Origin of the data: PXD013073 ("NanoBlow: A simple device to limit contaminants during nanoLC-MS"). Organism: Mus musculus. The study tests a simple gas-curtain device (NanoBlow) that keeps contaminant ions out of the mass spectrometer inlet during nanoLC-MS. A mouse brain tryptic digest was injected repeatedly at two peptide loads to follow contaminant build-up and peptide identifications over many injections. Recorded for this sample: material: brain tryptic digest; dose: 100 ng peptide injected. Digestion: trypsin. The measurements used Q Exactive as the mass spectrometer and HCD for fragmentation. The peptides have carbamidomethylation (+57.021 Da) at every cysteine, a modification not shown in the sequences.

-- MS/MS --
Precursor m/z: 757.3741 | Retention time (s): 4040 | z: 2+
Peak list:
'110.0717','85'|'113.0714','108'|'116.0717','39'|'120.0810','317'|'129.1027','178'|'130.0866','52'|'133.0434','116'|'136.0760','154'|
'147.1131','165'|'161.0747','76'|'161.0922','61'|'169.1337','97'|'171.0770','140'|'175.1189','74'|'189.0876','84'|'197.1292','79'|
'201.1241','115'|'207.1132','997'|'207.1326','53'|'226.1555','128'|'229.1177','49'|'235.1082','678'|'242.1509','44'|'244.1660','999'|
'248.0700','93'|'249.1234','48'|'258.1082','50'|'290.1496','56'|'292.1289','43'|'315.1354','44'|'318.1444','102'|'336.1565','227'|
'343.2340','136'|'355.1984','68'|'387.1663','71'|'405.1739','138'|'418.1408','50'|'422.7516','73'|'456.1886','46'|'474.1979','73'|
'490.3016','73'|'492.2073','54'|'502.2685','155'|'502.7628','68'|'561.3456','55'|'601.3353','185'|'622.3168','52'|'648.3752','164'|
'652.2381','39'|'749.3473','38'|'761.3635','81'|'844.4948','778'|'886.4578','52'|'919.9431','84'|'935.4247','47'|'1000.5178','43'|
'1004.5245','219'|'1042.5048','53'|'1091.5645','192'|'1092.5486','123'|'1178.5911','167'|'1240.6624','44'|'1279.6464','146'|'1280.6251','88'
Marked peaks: 120.0810 = imm F, 129.1027 = y1-H2O, 130.0866 = y1-NH3, 133.0434 = imm C(cam), 147.1131 = y1, 161.0922 = internal-TS-CO, 169.1337 = internal-PV-CO, 171.0770 = internal-TS-H2O, 189.0876 = internal-TS, 197.1292 = internal-PV, 207.1132 = a2, 226.1555 = y2-H2O, 235.1082 = b2, 244.1660 = y2, 248.0700 = internal-SC, 249.1234 = internal-FT, 318.1444 = b3-H2O, 336.1565 = b3, 343.2340 = y3, 355.1984 = internal-PVSA, 405.1739 = b4-H2O, 422.7516 = y8++, 490.3016 = y4, 492.2073 = b5-H2O, 502.2685 = internal-PVSAF, 502.7628 = y9++, 561.3456 = y5, 601.3353 = internal-PVSAFV, 648.3752 = y6, 652.2381 = b6-H2O, 844.4948 = y8, 1004.5245 = y9, 1091.5645 = y10, 1178.5911 = y11, 1279.6464 = y12
Peptide matches:
#1 SFTSSCPVSAFVPK | 99%
PTMs: only the fixed ones
Chemical formula: C68H104N16O21S
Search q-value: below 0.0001
Order taken from the database: S1-F2, P7-V8